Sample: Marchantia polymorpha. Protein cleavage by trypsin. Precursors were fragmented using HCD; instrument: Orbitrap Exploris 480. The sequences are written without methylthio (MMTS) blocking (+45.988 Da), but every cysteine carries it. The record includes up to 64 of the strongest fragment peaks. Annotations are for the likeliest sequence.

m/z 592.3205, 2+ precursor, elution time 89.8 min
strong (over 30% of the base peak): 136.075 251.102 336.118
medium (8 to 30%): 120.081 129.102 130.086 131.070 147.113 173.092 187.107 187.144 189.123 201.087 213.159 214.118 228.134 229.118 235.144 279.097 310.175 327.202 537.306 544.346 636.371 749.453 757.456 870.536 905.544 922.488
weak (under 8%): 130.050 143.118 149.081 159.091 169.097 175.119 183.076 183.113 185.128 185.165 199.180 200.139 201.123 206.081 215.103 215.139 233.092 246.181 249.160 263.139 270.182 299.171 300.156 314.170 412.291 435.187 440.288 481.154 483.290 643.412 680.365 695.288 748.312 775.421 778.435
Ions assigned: {"147.11": "y1 +K", "310.18": "y2 +Y", "537.31": "y4 +NI", "636.37": "y5 +V", "749.45": "y6 +I", "905.54": "y8 +GV", "279.10": "b2 +DY", "336.12": "b3 +G", "435.19": "b4 +V", "129.10": "y1-18", "130.09": "y1-17", "251.10": "a2", "185.17": "int. VI-28", "200.14": "int. NI-28", "213.16": "int. VI", "214.12": "int. VN", "228.13": "int. NI", "270.18": "int. GVI", "327.20": "int. IVN", "440.29": "int. IVNI", "136.08": "Imm-Y"}
Putative peptide: DYGVIVNIYK
P(correct): 99%
Mods: none | Intensity explained: 57% | Cleavages seen: 7 of 9 | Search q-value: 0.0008 | Observed mass: 1182.626 Da